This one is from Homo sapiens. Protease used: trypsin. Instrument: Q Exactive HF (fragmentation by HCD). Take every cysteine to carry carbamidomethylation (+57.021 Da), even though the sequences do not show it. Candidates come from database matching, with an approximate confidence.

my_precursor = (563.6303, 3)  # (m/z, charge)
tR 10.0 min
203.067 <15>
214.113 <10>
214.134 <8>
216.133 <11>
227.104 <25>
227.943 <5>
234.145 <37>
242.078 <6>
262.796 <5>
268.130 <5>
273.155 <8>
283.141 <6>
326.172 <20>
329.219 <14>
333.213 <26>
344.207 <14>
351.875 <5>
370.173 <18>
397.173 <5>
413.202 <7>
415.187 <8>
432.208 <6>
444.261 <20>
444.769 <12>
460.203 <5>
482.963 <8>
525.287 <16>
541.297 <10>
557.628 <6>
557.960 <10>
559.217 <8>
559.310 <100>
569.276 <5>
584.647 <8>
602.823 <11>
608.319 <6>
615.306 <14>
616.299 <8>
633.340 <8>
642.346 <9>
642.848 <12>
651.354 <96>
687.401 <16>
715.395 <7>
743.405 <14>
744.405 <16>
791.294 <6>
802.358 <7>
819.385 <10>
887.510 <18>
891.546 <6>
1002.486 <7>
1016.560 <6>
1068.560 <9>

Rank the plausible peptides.
* DSGKPSTEK(+72.02)KPEVSK: very likely

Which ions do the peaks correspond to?
b2 = 203.067, y2-H2O = 216.133, int(PE) = 227.104, y2 = 234.145, b3-H2O = 242.078, int(SGK) = 273.155, int(PEV) = 326.172, int(K(+72.02)K) = 329.219, y3 = 333.213, y6 2+ = 344.207, b4-H2O = 370.173, int(PEVS) = 413.202, y7 2+ = 444.261, y14 3+ = 525.287, y5-H2O = 541.297, precursor-H2O 3+ = 557.628, precursor-NH3 3+ = 557.960, y5 = 559.310, y10 2+ = 602.823, y11-H2O 2+ = 642.346, y11-NH3 2+ = 642.848, y11 2+ = 651.354, y6 = 687.401, y12 2+ = 715.395, b8 = 802.358, y7 = 887.510, b9 = 1002.486, y8 = 1016.560